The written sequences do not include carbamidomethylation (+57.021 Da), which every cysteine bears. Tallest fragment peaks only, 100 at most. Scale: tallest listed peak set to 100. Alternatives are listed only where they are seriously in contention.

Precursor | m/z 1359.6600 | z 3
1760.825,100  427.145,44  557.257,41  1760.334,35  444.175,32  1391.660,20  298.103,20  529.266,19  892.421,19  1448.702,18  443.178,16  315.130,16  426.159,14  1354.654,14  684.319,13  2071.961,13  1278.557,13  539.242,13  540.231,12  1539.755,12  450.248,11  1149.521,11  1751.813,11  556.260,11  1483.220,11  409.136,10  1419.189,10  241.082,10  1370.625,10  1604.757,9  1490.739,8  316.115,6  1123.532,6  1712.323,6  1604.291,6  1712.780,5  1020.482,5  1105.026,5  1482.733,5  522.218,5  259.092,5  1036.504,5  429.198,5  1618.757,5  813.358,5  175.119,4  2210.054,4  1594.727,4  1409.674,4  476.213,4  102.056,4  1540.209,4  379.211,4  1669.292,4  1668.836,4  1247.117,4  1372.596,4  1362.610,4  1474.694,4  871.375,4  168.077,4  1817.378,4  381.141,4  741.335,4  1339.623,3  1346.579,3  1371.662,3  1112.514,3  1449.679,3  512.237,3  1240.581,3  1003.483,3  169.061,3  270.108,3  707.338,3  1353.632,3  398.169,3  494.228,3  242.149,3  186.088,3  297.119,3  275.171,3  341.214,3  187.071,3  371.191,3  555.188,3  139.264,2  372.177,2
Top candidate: QGEELPSEELQESQ(deam)GLLHPQEVQVLEEQGQQEAGFR [75%] or QGEELPSEELQESQGLLHPQ(deam)EVQVLEEQGQQEAGFR [10%] or anything else [15%]
Source protein: Rho guanine nucleotide exchange factor 35 (ARHGEF35, A5YM69); Position in protein: 206-241; Species: Homo sapiens
Peak identities (first sequence): 175.119 -> y1; 379.211 -> y3; 450.248 -> y4; 707.338 -> y6; 892.421 -> y8; 1020.482 -> y9; 1149.521 -> y10; 1278.557 -> y11; 1391.660 -> y12; 1490.739 -> y13; 1618.757 -> y14; 1036.504 -> y18²⁺; 1105.026 -> y19²⁺; 1354.654 -> y24²⁺; 1419.189 -> y25²⁺; 1483.220 -> y26²⁺; 1539.755 -> y27²⁺; 1604.291 -> y28²⁺; 1712.323 -> y30²⁺; 1760.825 -> y31²⁺; 1817.378 -> y32²⁺; 186.088 -> b2; 315.130 -> b3; 444.175 -> b4; 557.257 -> b5; 741.335 -> b7; 1112.514 -> b10; 1240.581 -> b11; 1003.483 -> b18²⁺; 1474.694 -> y26-NH3²⁺; 1751.813 -> y31-H2O²⁺; 168.077 -> b2-H2O; 169.061 -> b2-NH3; 297.119 -> b3-H2O; 298.103 -> b3-NH3; 426.159 -> b4-H2O; 427.145 -> b4-NH3; 539.242 -> b5-H2O; 540.231 -> b5-NH3; 1353.632 -> precursor-H2O³⁺; 187.071 -> internal GE; 241.082 -> internal EE-H2O; 242.149 -> internal LQ; 259.092 -> internal EE; 316.115 -> internal GEE; 371.191 -> internal ELQ; 372.177 -> internal EEL; 429.198 -> internal GEEL; 443.178 -> internal PSEE; 556.260 -> internal PSEEL; 684.319 -> internal PSEELQ; 102.056 -> immonium E

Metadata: The analysed material came from Homo sapiens. Recorded for this sample: strain: MCF7; material: cell line. Digest: trypsin. Which fragmentation method? HCD.